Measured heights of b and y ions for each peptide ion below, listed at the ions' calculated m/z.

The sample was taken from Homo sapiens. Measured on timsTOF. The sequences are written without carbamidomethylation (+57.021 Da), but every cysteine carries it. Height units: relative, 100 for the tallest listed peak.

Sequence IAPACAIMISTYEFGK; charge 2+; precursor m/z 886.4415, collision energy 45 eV
351.203	79	y(3)
353.218	63	b(4)
480.245	43	y(4)
513.249	38	b(5)
584.286	67	b(6)
643.309	73	y(5)
697.370	48	b(7)
744.356	42	y(6)
828.411	49	b(8)
831.388	100	y(7)
944.472	39	y(8)
1075.513	53	y(9)
1259.634	34	y(11)
1421.680	32	b(13)

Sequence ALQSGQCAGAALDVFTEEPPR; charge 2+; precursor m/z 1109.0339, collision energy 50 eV
369.224	36	y(3)
585.299	46	b(6)
627.310	79	y(5)
728.357	20	y(6)
745.330	39	b(7)
816.367	11	b(8)
873.388	38	b(9)
875.426	27	y(7)
944.425	56	b(10)
974.494	100	y(8)
1015.463	8	b(11)
1089.521	42	y(9)
1202.605	31	y(10)
1342.642	46	b(14)
1401.701	6	y(13)

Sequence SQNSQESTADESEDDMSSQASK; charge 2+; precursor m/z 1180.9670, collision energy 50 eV
305.182	82	y(3)
417.173	89	b(4)
433.241	84	y(4)
520.273	67	y(5)
545.231	42	b(5)
607.305	100	y(6)
674.274	91	b(6)
738.345	45	y(7)
933.391	62	b(9)
968.399	68	y(9)
1048.418	75	b(10)
1097.442	36	y(10)
1177.460	30	b(11)
1184.474	50	y(11)
1313.516	47	y(12)
1428.543	62	y(13)

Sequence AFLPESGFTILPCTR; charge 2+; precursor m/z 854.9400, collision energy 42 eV
332.197	99	b(3)
429.250	84	b(4)
533.250	74	y(4)
645.324	51	b(6)
646.334	83	y(5)
702.346	60	b(7)
759.418	49	y(6)
849.414	57	b(8)
860.466	86	y(7)
950.462	12	b(9)
1007.534	80	y(8)
1063.546	100	b(10)
1151.588	62	y(10)
1176.630	69	b(11)
1280.630	51	y(11)

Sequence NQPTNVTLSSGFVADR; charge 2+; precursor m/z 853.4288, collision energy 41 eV
290.146	60	y(2)
361.183	44	y(3)
441.209	29	b(4)
460.251	34	y(4)
555.252	17	b(5)
607.320	20	y(5)
654.321	100	b(6)
664.341	12	y(6)
751.373	41	y(7)
838.405	41	y(8)
868.452	44	b(8)
951.489	38	y(9)
1052.537	40	y(10)
1151.605	32	y(11)
1265.648	71	y(12)
1366.696	6	y(13)
1463.749	35	y(14)

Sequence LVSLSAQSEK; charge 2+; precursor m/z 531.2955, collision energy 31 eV
363.187	100	y(3)
413.276	43	b(4)
491.246	45	y(4)
562.283	48	y(5)
649.315	58	y(6)
762.399	36	y(7)
849.431	99	y(8)
948.500	67	y(9)

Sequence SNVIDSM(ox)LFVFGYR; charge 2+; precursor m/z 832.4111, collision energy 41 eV
301.151	100	b(3)
395.204	55	y(3)
542.272	71	y(4)
641.341	90	y(5)
763.329	27	b(7)
788.409	52	y(6)
901.493	21	y(7)
1023.482	36	b(9)
1135.560	35	y(9)
1250.587	41	y(10)

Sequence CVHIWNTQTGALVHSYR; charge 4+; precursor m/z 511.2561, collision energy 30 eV
281.640	6	y(4)++
338.182	48	y(2)
387.716	67	y(6)++
397.165	100	b(3)
425.214	79	y(3)
456.213	57	b(7)++
502.270	57	y(9)++
510.249	62	b(4)
562.273	56	y(4)
566.299	78	y(10)++
634.796	52	b(11)++
661.342	24	y(5)
774.426	55	y(6)
810.372	19	b(6)
823.426	29	y(14)++
845.463	58	y(7)
902.484	28	y(8)
911.419	15	b(7)

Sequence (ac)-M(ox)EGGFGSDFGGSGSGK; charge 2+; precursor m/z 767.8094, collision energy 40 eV
291.166	47	y(3)
348.188	60	y(4)
376.117	70	b(3)
433.139	45	b(4)
435.220	100	y(5)
492.241	56	y(6)
549.263	71	y(7)
580.207	55	b(5)
696.331	76	y(8)
811.358	50	y(9)
898.390	37	y(10)
955.412	71	y(11)
1102.480	23	y(12)
1159.501	34	y(13)
1345.566	47	y(15)

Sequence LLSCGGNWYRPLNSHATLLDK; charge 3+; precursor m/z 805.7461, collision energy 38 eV
227.175	22	b(2)
314.207	24	b(3)
488.308	28	y(4)
589.356	44	y(5)
884.484	42	y(8)
914.479	34	y(15)++
971.500	31	y(17)++
1051.516	32	y(18)++
1095.031	100	y(19)++
1151.573	22	y(20)++

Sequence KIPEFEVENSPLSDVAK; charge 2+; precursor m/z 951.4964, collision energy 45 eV
317.218	67	y(3)
468.282	87	b(4)
519.277	38	y(5)
615.350	61	b(5)
729.414	38	y(7)
816.446	100	y(8)
843.461	23	b(7)
930.489	44	y(9)
972.504	58	b(8)
1158.600	40	y(11)
1287.643	43	y(12)
1434.711	36	y(13)

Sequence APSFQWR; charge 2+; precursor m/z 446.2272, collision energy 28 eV
361.198	18	y(2)
489.257	22	y(3)
636.325	26	y(4)
723.357	100	y(5)
820.410	20	y(6)

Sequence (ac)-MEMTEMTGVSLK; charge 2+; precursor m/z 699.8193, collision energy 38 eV
303.101	58	b(2)
347.229	33	y(3)
434.141	39	b(3)
503.319	46	y(5)
535.189	34	b(4)
604.366	100	y(6)
664.232	23	b(5)
735.407	44	y(7)
864.450	58	y(8)
965.497	52	y(9)
1096.538	29	y(10)